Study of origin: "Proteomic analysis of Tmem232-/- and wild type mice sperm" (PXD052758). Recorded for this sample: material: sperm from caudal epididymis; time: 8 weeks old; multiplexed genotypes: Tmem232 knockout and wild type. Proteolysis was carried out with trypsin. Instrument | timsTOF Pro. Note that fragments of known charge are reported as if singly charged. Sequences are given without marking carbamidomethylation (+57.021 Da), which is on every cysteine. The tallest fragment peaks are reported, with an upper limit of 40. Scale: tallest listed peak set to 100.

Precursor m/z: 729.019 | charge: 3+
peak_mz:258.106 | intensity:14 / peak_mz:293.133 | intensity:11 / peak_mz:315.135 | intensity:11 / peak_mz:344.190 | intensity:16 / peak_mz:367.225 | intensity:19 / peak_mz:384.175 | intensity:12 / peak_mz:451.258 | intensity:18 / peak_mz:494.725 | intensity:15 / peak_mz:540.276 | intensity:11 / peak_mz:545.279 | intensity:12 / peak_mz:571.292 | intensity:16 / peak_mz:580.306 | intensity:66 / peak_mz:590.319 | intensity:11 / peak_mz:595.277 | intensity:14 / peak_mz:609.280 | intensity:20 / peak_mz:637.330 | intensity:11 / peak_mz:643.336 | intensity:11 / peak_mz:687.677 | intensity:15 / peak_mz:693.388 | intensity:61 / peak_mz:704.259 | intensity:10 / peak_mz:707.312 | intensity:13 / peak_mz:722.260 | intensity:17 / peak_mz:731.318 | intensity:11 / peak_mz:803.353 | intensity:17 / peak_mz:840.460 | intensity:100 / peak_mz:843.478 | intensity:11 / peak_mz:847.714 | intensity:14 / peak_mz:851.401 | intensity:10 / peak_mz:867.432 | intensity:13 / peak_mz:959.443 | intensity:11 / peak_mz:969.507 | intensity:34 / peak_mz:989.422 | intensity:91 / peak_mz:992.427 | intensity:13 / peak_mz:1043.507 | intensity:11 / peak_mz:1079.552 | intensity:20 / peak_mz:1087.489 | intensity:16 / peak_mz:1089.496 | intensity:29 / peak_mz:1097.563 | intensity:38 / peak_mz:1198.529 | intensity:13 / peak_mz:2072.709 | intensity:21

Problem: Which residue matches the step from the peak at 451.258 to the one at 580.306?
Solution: The gap amounts to 129.048; the matching residue is glutamate (E) at residue mass 129.043.

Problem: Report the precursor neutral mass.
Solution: The neutral mass is 2184.035 Da, from (m/z − 1.00728) × 3.

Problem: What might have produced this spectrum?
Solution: APVVM[+15.9949]GSSEDVQEFLEIYR
Posterior probability: 99%

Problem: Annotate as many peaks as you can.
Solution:
  258.106 internal-QE
  451.258 y3
  540.276 y8-H2O^2+
  571.292 b6
  580.306 y4
  693.388 y5
  840.460 y6
  959.443 y16^2+
  969.507 y7
  989.422 b10
  1079.552 y8-H2O
  1097.563 y8
  1198.529 b12-H2O